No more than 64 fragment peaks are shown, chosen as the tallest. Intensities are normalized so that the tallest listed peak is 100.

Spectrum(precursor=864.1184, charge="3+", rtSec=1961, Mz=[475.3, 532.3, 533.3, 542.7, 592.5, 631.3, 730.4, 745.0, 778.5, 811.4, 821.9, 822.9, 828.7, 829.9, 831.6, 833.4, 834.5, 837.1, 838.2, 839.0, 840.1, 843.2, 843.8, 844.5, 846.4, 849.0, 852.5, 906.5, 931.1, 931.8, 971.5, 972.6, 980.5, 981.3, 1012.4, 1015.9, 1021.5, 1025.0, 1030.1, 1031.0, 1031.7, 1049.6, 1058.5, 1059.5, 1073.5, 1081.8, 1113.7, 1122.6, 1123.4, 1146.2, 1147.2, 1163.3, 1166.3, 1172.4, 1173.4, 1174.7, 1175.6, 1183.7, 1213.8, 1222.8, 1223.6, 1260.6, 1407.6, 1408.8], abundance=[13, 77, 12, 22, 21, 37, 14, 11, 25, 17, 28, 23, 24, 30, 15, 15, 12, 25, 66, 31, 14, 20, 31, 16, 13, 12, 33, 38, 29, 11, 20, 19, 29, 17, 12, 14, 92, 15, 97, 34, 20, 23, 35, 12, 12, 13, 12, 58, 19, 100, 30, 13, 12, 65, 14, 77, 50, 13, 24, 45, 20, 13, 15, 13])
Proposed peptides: {"RLSEVLGTEVVFNDDGEVVGQVTK": 0.99}
Modified residues: none
Molecular formula: C112H184N30O40
Calculated monoisotopic mass: 2589.3286 Da
Share of listed intensity explained: 48%
Protein: Phosphoglycerate kinase (pgk, A0ABT5URA6)
Protein's organism: Eubacterium limosum
Neutral mass: 2589.333 Da
Order taken from the database: R1-V10, G16-E17
Fragment assignments: y4 (475.3), y5 (532.3), y5 iso1 (533.3), b10 2+ (542.7), b11 2+ (592.5), y6 (631.3), y7 (730.4), b15 2+ (838.2), b17 2+ (931.1), b18-H2O 2+ (971.5), b18 2+ (980.5), b19 2+ (1030.1), y10 (1031.7), b20-H2O 2+ (1049.6), b20 2+ (1058.5), b21-H2O 2+ (1113.7), b21 2+ (1122.6), y11 (1146.2), y11 iso1 (1147.2), b22 2+ (1172.4), b11 (1183.7), b23 2+ (1222.8), y12 (1260.6), y13 (1407.6)

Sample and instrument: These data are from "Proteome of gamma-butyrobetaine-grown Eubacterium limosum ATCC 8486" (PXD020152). Sampled organism(s): Eubacterium limosum. Experimental condition: strain: ATCC 8486; genome: CP019962.1; material: cells; treatment: gamma-butyrobetaine as growth substrate; dose: 50 mM; medium: defined anaerobic low salt medium. Protein digestion was performed with trypsin. Instrument for these spectra: Orbitrap Fusion. Fragment m/z values are accurate only to about 0.5.